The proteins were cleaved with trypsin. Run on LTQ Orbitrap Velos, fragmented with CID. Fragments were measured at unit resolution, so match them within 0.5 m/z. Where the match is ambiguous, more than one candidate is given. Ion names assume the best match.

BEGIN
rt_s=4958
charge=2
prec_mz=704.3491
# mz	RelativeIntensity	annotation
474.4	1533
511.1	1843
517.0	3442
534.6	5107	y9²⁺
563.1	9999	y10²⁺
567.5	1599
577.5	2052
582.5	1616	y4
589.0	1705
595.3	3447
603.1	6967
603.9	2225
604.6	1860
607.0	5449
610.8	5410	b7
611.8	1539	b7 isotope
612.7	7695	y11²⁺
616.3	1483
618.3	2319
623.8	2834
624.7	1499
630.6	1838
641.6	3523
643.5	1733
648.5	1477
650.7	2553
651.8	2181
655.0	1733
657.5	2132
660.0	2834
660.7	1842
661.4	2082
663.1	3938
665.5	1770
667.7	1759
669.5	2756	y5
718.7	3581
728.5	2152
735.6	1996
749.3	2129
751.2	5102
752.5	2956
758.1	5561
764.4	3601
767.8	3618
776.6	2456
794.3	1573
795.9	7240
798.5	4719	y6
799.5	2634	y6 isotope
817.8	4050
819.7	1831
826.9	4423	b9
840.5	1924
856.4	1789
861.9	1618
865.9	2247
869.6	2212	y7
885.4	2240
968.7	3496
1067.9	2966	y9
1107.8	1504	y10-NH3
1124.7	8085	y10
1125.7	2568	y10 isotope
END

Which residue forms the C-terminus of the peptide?
Arginine, written R.

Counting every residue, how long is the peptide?
13 residues in total.

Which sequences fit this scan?
ALVGPTAESFMER 98%